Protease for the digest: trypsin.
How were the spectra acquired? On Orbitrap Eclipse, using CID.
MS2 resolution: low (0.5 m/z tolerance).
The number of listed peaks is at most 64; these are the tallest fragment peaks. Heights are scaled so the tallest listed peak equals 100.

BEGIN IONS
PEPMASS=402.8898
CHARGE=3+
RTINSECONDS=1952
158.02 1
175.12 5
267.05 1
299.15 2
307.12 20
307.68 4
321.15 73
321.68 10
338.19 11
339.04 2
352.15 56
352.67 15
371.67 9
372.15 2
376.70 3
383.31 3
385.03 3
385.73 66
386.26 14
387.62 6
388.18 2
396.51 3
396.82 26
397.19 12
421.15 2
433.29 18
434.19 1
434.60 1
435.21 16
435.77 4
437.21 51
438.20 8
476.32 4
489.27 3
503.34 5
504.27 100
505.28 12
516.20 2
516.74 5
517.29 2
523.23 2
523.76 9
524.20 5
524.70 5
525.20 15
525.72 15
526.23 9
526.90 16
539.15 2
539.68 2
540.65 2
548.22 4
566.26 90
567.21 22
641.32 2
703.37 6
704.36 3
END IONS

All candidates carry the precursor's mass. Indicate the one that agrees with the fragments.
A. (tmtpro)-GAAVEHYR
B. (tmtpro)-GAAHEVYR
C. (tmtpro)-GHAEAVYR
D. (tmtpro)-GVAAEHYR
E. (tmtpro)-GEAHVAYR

It's B: (tmtpro)-GAAHEVYR. Matches (b and y ions) = 9 for A, 14 for B, 6 for C, 4 for D and 4 for E.

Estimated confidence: firm, 99%
Peak assignments:
175.12  y1
338.19  y2
437.21  y3
566.26  y4
703.37  y5
352.15  y5^2
387.62  y6^2
433.29  b2
504.27  b3
641.32  b4
321.15  b4^2
385.73  b5^2
435.21  b6^2
516.74  b7^2
548.22  y4-H2O
376.70  b5-H2O^2
476.32  a3
396.82  precursor-H2O^3
434.19  b2 iso1
438.20  y3 iso1
505.28  b3 iso1
567.21  y4 iso1
704.36  y5 iso1